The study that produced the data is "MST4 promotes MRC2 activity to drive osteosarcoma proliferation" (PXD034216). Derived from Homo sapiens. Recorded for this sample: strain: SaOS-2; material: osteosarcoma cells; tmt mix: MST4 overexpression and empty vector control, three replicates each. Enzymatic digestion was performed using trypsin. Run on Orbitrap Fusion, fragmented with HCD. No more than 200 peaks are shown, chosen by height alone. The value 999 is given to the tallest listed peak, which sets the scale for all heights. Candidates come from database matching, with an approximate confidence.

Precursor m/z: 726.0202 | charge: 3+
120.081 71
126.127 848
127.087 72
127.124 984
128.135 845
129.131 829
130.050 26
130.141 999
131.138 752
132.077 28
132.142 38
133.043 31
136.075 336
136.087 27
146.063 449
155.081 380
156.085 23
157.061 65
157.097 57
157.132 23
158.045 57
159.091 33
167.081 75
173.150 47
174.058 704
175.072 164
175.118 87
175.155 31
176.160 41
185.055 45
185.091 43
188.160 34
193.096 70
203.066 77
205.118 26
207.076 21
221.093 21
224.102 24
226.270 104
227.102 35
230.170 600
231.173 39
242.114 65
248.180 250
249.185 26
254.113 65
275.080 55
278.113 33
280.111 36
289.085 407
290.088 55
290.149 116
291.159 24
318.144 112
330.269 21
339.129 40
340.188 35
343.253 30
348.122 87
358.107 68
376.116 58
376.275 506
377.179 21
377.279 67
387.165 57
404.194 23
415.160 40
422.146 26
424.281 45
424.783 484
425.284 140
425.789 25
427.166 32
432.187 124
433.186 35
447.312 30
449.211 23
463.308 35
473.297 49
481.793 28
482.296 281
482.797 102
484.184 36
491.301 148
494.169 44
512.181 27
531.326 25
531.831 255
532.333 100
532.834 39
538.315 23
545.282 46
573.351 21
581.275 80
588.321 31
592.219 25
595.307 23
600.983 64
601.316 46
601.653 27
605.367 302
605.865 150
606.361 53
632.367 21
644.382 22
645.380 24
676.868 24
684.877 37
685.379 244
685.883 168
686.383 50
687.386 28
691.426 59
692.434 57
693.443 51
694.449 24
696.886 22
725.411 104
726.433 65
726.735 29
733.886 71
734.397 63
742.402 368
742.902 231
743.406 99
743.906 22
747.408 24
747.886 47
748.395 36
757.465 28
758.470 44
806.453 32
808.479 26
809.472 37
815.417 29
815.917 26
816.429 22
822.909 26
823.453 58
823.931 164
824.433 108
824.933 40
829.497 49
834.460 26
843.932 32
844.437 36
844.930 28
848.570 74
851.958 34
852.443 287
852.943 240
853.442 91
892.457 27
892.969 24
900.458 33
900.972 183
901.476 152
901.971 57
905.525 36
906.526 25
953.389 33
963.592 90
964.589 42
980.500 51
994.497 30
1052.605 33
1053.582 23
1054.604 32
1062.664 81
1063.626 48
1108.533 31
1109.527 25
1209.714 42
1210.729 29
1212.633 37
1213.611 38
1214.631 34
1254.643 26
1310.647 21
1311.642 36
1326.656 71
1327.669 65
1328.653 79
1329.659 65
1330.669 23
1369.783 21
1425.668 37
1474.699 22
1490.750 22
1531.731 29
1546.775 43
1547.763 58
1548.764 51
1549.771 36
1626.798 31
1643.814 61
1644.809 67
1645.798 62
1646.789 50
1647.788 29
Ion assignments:
- 376.275: y1+
- 491.301: y2+
- 424.783: y3++
- 963.592: y4+
- 482.296: y4++
- 1062.664: y5+
- 531.831: y5++
- 1209.714: y6+
- 605.367: y6++
- 685.379: y7++
- 742.402: y8++
- 823.931: y9++
- 852.443: y10++
- 900.972: y11++
- 600.983: y11+++
- 174.058: b1+
- 289.085: b2+
- 376.116: b3+
- 676.868: y7-NH3++
- 733.886: y8-NH3++
- 815.417: y9-NH3++
- 843.932: y10-NH3++
- 892.457: y11-NH3++
- 358.107: b3-H2O+
- 512.181: b5-H2O+
- 146.063: a1+
- 348.122: a3+
- 127.087: PG-CO internal
- 155.081: PG internal
- 157.097: SP-CO internal
- 167.081: SP-H2O internal
- 175.072: DS-CO internal
- 185.055: DS-H2O internal
- 185.091: SP internal
- 193.096: GY-CO internal
- 203.066: DS internal
- 221.093: GY internal
- 224.102: SPG-H2O internal
- 242.114: SPG internal
- 275.080: NC[Carbamidomethyl] internal
- 278.113: YN internal
- 318.144: PGY internal
- 422.146: NC[Carbamidomethyl]F internal
- 432.187: PGYN internal
- 588.321: DK[TMT6plex]D internal
- 592.219: PGYNC[Carbamidomethyl] internal
- 687.386: VDK[TMT6plex]D internal
- 120.081: immonium F
- 133.043: immonium C(cam)
- 136.075: immonium Y
- 230.170: tag ion
- 126.127: reporter ion
- 127.124: reporter ion
- 128.135: reporter ion
- 129.131: reporter ion
- 130.141: reporter ion
- 131.138: reporter ion
- 132.142: reporter ion iso1
- 156.085: PG internal iso1
- 231.173: tag ion iso1
- 290.088: b2+ iso1
- 377.279: y1+ iso1
- 425.284: y3++ iso1
- 425.789: y3++ iso2
- 433.186: PGYN internal iso1
- 482.797: y4++ iso1
- 532.333: y5++ iso1
- 532.834: y5++ iso2
- 601.316: y11+++ iso1
- 601.653: y11+++ iso2
- 605.865: y6++ iso1
- 606.361: y6++ iso2
- 685.883: y7++ iso1
- 686.383: y7++ iso2
- 742.902: y8++ iso1
- 743.406: y8++ iso2
- 743.906: y8++ iso3
- 815.917: y9-NH3++ iso1
- 824.433: y9++ iso1
- 824.933: y9++ iso2
- 844.437: y10-NH3++ iso1
- 852.943: y10++ iso1
- 853.442: y10++ iso2
- 901.476: y11++ iso1
- 901.971: y11++ iso2
- 964.589: y4+ iso1
Matches:
* [Acetyl]-MDSPGYNC[Carbamidomethyl]FVDK[TMT6plex]DK[TMT6plex], 0.99
Chemical formula: C89[13C]8H148N20[15N]2O30S2
Calculated monoisotopic mass: 2175.0382 Da
Precursor error: +0.3 ppm
Cleavages seen: 13 of 13
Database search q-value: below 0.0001
Protein's organism: Homo sapiens